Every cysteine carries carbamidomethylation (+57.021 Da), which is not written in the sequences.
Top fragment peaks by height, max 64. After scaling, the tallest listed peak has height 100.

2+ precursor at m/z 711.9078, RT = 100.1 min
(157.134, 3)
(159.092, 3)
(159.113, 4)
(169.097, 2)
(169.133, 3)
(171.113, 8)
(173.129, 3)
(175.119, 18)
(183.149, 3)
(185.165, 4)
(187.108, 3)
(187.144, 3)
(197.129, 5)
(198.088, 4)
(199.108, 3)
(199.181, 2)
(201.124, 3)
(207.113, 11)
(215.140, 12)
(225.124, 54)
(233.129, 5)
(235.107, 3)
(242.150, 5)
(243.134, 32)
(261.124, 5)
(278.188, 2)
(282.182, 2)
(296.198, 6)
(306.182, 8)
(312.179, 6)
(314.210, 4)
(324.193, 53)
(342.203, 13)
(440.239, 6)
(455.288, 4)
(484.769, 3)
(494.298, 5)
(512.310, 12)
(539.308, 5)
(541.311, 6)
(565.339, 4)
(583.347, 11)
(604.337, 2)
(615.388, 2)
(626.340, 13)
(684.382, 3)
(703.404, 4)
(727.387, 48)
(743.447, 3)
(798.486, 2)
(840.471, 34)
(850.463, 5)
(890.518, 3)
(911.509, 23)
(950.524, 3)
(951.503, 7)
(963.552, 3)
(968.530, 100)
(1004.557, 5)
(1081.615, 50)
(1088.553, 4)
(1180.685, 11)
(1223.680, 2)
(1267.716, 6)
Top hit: [+42.0106]-LSVLGAITSVQHR
Estimated confidence: fairly confident, 90%
Other candidates: n/a
PTMs: acetylation on the N-terminus
Elemental formula: C62H107N19O19
Precursor mass error: +1.4 ppm
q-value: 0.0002
Protein: Eukaryotic peptide chain release factor subunit 1 (692937, Q2F5R7)
Location: 68-80
Residues the ladder does not order: none
Peak assignments:
- int(SV-CO), 159.113
- int(SV-H2O), 169.097
- int(LG), 171.113
- y1+, 175.119
- int(SV), 187.108
- a2+, 215.140
- b2-H2O+, 225.124
- int(LGA), 242.150
- b2+, 243.134
- y2+, 312.179
- a3+, 314.210
- b3-H2O+, 324.193
- b3+, 342.203
- y3+, 440.239
- b4+, 455.288
- y9++, 484.769
- b5-H2O+, 494.298
- b5+, 512.310
- y4+, 539.308
- y10++, 541.311
- b6-H2O+, 565.339
- b6+, 583.347
- y5+, 626.340
- y6+, 727.387
- y7+, 840.471
- y8+, 911.509
- y9-H2O+, 950.524
- y9-NH3+, 951.503
- y9+, 968.530
- y10+, 1081.615
- y11+, 1180.685
- y12+, 1267.716

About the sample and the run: Sample: Bombyx mori. Conditions of this sample: material: whole animal; time: pupa, day 3 post-pupation; stage: pupa. The protein sample was treated with trypsin for digestion. Mass spectrometer Orbitrap Exploris 480, fragmentation HCD.